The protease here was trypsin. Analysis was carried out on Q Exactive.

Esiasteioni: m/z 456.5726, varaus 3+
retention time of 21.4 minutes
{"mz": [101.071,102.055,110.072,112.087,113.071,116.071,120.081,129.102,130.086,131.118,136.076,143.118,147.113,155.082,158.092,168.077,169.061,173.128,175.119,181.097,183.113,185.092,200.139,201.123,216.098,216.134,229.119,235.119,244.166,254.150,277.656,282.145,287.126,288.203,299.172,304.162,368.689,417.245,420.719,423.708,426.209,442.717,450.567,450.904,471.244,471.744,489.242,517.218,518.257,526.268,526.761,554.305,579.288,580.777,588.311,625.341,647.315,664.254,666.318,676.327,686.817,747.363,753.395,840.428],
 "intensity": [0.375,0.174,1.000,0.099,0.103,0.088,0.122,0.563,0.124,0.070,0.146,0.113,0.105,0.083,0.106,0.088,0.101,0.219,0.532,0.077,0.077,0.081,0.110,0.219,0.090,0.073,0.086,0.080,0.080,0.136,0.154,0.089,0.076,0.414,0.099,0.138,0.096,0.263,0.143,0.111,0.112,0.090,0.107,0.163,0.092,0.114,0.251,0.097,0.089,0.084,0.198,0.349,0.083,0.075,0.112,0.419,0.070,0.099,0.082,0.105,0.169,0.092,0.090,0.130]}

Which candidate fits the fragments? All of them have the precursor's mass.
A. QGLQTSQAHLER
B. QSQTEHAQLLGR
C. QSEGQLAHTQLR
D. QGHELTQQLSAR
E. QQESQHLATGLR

Pick A, QGLQTSQAHLER. Tally of matched b and y ions: 11 for A, 2 for B, 4 for C, 3 for D and 3 for E.

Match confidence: 0.99
Ions assigned: 101.071 a1, 102.055 immonium E, 110.072 immonium H, 112.087 immonium R-17, 158.092 a2, 168.077 b2-18, 169.061 b2-17, 175.119 y1, 216.098 internal-SQ, 277.656 y4(2+), 282.145 b3-17, 299.172 b3, 304.162 y2, 368.689 y6-17(2+), 417.245 y3, 420.719 y7(2+), 450.567 prec-18(3+), 450.904 prec-18(3+) M+1, 471.244 y8(2+), 526.268 y9-18(2+), 526.761 y9-17(2+), 554.305 y4, 625.341 y5, 753.395 y6, 840.428 y7